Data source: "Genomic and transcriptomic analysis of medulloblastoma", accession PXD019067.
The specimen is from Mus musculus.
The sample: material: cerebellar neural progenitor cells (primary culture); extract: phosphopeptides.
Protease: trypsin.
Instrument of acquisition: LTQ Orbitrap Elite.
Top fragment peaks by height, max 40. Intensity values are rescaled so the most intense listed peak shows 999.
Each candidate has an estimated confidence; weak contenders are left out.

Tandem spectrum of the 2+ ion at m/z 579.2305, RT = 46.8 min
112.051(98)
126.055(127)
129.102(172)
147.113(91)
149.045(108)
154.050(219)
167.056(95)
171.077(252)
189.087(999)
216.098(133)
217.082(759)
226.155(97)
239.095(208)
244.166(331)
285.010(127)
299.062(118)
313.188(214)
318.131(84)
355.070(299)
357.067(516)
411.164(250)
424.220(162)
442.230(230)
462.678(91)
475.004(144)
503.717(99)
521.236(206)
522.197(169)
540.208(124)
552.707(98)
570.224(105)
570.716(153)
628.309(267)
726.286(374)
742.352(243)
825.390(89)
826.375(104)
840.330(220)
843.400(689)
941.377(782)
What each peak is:
- y1-H2O, 129.102
- y1, 147.113
- a2, 189.087
- internal TN, 216.098
- b2, 217.082
- y2-H2O, 226.155
- y2, 244.166
- y3-H3PO4, 313.188
- b3, 318.131
- y3, 411.164
- y4-H3PO4, 442.230
- y7-NH3 2+, 462.678
- y4-H2O, 522.197
- y4, 540.208
- precursor-H2O 2+, 570.224
- precursor-NH3 2+, 570.716
- y5-H3PO4, 628.309
- y5, 726.286
- y6-H3PO4, 742.352
- y6, 840.330
- y7-H3PO4, 843.400
- y7, 941.377
ID: SETNWES(+79.97)PK
Conf.: 0.99
Modifications: phosphorylation on S7; Chemical formula: C46H69N12O21P; Mass error: +2.3 ppm; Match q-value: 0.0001; Protein match: Protein LYRIC (Mtdh, Q80WJ7); Protein's organism: Mus musculus; Measured neutral mass: 1156.446 Da; Order not shown by the fragments: S1-E2